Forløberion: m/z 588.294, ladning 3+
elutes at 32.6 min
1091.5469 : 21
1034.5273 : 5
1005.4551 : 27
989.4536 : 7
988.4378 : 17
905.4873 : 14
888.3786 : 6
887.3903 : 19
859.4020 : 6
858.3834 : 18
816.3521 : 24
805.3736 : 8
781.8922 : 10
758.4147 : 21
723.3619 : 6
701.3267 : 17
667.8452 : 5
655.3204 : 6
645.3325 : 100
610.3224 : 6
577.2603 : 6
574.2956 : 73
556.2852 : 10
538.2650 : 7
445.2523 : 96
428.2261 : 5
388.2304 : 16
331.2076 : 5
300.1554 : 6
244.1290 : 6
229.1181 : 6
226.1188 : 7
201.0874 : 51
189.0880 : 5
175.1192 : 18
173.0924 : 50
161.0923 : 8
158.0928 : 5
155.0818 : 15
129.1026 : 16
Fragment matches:
175.1192 → y1
331.2076 → y3
388.2304 → y4
445.2523 → y5
574.2956 → y6
645.3325 → y7
758.4147 → y8
905.4873 → y9
1034.5273 → y10
1091.5469 → y11
610.3224 → y12²⁺
667.8452 → y13²⁺
781.8922 → y15²⁺
201.0874 → b2
300.1554 → b3
858.3834 → b8
1005.4551 → b9
158.0928 → y1-NH3
428.2261 → y5-NH3
556.2852 → y6-H2O
723.3619 → y14-H2O²⁺
173.0924 → a2
229.1181 → internal EV
244.1290 → internal DK
Suggested sequence: AEVQ(+0.98)DKGEFLAEGGGVR (almost certain, 98%)
Formula: C75H119N21O28
Theoretical neutral mass: 1761.8533 Da
Order not shown by the fragments: A1-E2, G15-V16

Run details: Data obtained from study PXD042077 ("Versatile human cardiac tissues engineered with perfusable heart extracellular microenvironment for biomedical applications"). Source organism: Sus scrofa domesticus. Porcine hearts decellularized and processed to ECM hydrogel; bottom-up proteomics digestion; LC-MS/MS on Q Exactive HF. Sample conditions: material: decellularized heart extracellular matrix hydrogel. Proteins were subjected to digestion with trypsin. Instrument: Q Exactive HF (fragmentation by HCD).